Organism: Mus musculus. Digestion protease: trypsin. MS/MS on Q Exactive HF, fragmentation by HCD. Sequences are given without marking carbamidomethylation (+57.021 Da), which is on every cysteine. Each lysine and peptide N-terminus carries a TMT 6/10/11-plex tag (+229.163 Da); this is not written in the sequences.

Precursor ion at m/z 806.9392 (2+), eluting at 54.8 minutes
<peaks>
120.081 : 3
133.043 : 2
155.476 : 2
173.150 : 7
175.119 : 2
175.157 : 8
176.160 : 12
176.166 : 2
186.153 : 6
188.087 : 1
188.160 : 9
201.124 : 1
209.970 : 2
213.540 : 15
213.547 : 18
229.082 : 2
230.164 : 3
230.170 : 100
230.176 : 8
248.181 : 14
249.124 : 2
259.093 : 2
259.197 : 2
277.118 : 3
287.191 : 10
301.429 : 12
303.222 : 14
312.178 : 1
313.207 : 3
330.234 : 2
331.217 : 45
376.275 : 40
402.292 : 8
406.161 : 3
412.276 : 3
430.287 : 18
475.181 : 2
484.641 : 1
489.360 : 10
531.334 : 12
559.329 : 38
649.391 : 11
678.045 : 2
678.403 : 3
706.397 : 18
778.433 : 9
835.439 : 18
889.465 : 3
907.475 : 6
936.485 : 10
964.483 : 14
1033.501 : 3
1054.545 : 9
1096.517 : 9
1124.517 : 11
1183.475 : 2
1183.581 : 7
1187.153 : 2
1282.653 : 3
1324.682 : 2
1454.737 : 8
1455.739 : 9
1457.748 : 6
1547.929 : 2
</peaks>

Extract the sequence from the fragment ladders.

From precursor m/z 806.9392 and charge 2+, the neutral mass comes to 1611.864 Da.

y ions read from the C-terminal end; the starting point is water plus a proton (19.018):
y1 376.275: +357.257 = K(+229.16)
y2 489.360: +113.085 = L/I
y3 649.391: +160.031 = C(+57.02)
y4 778.433: +129.042 = E
y5 907.475: +129.042 = E
y6 1054.545: +147.070 = F
y7 1183.581: +129.036 = E
y8 1282.653: +99.072 = V
Subtract the last y ion from the whole peptide (MH+): 330.22 = T with the terminal +229.16

b series, N-terminal residue first, counted from a proton (1.007):
b1 331.217: +330.210 = T with the terminal +229.16
b2 430.287: +99.070 = V
b3 559.329: +129.042 = E
b4 706.397: +147.068 = F
b5 835.439: +129.042 = E
b6 964.483: +129.044 = E
b7 1124.517: +160.034 = C(+57.02)
Taking water and the last b ion from MH+ leaves 470.34 = tentatively K(+229.16) + L/I, order unknown

The assignment is TVEFEECIK, and calculation gives its mass as 1611.858 Da. These steps cannot tell L from I.

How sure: 0.99
Annotated peaks:
- y1, 376.275
- y2, 489.360
- y3, 649.391
- y4, 778.433
- y5, 907.475
- y6, 1054.545
- y7, 1183.581
- y8, 1282.653
- b1, 331.217
- b2, 430.287
- b3, 559.329
- b4, 706.397
- b5, 835.439
- b6, 964.483
- b7, 1124.517
- y5-H2O, 889.465
- b2-H2O, 412.276
- a1, 303.222
- a2, 402.292
- a3, 531.334
- a4, 678.403
- a6, 936.485
- a7, 1096.517
- internal EF-CO, 249.124
- internal EE, 259.093
- internal EF, 277.118
- internal EFE, 406.161
- Imm-F, 120.081
- Imm-C(cam), 133.043
- whole tag, 230.170